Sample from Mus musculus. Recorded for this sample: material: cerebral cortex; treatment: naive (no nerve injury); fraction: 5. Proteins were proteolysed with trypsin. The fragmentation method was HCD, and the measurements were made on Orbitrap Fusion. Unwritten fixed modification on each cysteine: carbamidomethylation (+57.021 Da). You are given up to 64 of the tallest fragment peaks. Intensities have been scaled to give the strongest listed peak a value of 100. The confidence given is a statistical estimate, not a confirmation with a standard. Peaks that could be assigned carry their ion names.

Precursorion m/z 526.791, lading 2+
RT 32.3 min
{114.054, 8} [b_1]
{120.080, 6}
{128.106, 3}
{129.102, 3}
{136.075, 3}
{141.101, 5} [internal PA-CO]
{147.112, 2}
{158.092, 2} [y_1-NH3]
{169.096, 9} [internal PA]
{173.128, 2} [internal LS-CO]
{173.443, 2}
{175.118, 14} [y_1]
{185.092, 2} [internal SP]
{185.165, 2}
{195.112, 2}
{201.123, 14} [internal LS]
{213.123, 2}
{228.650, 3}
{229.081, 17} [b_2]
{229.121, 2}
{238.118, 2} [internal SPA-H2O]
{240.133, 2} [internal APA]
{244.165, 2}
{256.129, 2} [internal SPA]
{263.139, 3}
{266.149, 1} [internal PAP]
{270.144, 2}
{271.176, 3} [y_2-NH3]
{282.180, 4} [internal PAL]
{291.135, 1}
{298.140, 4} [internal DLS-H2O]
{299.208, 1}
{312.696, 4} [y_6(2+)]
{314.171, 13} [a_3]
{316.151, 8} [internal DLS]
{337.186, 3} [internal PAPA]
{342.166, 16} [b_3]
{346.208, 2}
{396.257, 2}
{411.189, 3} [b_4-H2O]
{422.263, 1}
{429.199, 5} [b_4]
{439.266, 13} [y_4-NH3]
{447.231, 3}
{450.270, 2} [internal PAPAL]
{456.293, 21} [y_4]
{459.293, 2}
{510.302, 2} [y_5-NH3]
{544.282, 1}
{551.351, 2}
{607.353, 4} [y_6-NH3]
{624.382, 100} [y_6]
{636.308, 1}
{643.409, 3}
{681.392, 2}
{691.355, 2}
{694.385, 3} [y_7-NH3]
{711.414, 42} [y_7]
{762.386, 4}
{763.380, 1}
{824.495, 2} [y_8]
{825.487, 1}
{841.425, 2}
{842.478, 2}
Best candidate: [Acetyl]-ADLSPAPALR
Confidence: 99%
Mods: acetylation on the N-terminus; Molecular formula: C46H77N13O15; Intensity explained: 82%; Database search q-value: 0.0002; Organism: Mus musculus; Measured neutral mass: 1051.567 Da; Order taken from the database: P5-A6, P7-L9